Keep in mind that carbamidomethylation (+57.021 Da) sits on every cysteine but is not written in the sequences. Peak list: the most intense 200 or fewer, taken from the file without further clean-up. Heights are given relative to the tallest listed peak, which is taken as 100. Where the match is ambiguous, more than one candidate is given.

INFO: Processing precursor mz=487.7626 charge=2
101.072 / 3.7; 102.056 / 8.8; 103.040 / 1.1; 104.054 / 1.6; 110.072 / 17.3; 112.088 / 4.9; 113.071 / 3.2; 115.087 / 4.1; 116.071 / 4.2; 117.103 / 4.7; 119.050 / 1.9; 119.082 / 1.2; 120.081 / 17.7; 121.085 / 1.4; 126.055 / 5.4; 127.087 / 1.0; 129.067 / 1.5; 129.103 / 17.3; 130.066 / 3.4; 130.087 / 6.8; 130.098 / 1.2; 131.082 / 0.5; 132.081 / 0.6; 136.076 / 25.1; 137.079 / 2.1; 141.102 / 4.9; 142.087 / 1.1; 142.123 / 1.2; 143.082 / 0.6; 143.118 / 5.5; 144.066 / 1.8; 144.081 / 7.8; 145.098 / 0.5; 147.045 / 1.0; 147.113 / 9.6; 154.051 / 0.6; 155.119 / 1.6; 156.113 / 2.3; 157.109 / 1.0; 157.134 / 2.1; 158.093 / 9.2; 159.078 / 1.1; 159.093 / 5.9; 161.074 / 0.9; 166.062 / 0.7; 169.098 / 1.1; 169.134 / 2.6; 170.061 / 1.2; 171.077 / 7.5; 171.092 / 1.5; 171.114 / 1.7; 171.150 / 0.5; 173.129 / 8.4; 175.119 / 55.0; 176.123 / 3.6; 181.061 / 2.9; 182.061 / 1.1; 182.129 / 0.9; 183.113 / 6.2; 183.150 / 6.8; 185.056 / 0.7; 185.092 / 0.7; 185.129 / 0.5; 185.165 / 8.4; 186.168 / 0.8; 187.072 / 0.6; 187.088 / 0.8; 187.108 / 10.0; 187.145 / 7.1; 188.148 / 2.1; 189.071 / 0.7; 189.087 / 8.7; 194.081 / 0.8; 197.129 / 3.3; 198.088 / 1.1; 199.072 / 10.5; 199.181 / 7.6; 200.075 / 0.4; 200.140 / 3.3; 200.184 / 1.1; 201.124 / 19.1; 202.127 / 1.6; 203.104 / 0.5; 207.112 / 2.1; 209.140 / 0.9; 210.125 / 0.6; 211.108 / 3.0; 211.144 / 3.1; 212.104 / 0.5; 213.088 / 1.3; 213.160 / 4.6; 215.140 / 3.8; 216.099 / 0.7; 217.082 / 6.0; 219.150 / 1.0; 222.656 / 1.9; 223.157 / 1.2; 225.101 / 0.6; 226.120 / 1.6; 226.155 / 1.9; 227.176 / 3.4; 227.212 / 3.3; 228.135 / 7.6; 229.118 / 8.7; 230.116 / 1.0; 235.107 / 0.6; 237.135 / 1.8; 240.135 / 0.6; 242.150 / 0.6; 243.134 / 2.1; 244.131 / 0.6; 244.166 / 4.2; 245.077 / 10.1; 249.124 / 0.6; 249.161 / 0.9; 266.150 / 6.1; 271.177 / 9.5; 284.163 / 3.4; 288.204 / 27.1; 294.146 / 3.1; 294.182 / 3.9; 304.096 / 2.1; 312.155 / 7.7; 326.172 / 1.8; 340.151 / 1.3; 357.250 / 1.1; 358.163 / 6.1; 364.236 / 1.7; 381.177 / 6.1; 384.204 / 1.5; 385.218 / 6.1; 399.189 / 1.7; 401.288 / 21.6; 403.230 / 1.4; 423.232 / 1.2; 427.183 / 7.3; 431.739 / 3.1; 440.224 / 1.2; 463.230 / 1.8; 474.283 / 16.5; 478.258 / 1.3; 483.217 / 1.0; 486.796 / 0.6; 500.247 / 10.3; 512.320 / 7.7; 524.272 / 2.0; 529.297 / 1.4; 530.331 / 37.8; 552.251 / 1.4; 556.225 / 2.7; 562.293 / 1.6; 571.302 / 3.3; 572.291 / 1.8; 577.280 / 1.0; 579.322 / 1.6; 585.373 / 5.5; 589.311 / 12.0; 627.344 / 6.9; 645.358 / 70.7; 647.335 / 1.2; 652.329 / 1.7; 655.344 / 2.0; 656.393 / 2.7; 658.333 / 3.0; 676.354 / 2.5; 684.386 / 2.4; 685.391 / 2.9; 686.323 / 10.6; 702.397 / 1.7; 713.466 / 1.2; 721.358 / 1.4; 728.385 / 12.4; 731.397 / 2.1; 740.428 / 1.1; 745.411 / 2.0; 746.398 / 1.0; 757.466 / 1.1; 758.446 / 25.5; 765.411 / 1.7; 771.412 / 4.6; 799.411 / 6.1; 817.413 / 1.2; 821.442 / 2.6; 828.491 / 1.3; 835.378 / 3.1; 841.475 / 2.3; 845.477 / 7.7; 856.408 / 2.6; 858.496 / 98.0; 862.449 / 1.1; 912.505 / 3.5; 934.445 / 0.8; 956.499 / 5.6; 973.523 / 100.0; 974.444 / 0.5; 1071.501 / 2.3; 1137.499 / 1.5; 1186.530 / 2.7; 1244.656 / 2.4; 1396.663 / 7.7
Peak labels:
175.119 y1
288.204 y2
401.288 y3
530.331 y4
645.358 y5
758.446 y6
845.477 y7
217.082 b2
157.109 y1-H2O
158.093 y1-NH3
271.177 y2-NH3
512.320 y4-H2O
627.344 y5-H2O
740.428 y6-H2O
199.072 b2-H2O
312.155 b3-H2O
427.183 b4-H2O
556.225 b5-H2O
102.056 a1
189.087 a2
340.151 int(LDE-H2O)
358.163 int(LDE)
112.088 immonium R-NH3
176.123 y1 13C
200.075 b2-H2O 13C
Ranked matches:
- ESLDEILR (0.99)
PTMs: none; Molecular formula: C41H71N11O16; Mass error: +2.7 ppm; Share of listed intensity explained: 31%; Bonds covered: 7 of 7; Species: Trypanosoma brucei; Residues the ladder does not order: none

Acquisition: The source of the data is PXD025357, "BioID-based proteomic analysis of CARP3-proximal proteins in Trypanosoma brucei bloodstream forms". The sample under study is from Trypanosoma brucei. Digestion of the proteins employed trypsin. For these measurements the instrument was Q Exactive. Fragment peaks have been charge-reduced to 1+ wherever their charge could be determined.